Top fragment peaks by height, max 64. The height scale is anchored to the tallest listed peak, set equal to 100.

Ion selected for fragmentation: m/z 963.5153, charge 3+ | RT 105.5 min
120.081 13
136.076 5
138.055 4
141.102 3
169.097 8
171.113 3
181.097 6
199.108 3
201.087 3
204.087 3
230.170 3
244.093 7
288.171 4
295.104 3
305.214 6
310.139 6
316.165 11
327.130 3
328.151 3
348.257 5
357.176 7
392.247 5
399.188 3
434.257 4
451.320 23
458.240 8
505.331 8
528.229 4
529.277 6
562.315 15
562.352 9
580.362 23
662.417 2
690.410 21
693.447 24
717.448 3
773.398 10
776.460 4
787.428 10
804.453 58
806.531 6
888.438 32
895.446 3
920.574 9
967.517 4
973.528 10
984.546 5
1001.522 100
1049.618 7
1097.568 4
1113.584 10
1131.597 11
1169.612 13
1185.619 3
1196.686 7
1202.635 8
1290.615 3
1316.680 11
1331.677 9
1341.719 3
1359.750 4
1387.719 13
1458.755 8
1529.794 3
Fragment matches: 451.320 y1+ | 580.362 y2+ | 693.447 y3+ | 806.531 y4+ | 920.574 y5+ | 1049.618 y6+ | 1196.686 y7+ | 1359.750 y8+ | 434.257 b1+ | 562.315 b2+ | 888.438 b5+ | 1001.522 b6+ | 1169.612 b8+ | 1316.680 b9+ | 1387.719 b10+ | 1458.755 b11+ | 1529.794 b12+ | 562.352 y2-H2O+ | 973.528 a6+ | 141.102 int. PA-CO | 169.097 int. PA | 244.093 int. EN | 316.165 int. PAF | 327.130 int. PDN | 357.176 int. ENL | 458.240 int. PAFAA | 529.277 int. PAFAAA | 120.081 imm(F) | 136.076 imm(Y) | 305.214 intact tag
Leading candidate: (tmtpro)-EQPDNIPAFAAAYFENLLEK(tmtpro)
Estimated probability: 0.99
Other candidates: nothing close
Calculated mass: 2887.5253 Da; Precursor error: -0.4 ppm; Matched intensity: 63%; Cleavages seen: 16 of 19; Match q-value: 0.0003; Stretches of unproven order: P3-N5, P7-A8

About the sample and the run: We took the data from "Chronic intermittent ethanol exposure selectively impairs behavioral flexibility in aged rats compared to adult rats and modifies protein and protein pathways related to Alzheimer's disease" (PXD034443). Material from Rattus norvegicus was analysed. The sample: material: hippocampus; time: aged (70 weeks old at start); tmt mix: ethanol gavage and water gavage rats; fraction: 17. Protease: trypsin. The experiment used Q Exactive HF as its mass spectrometer.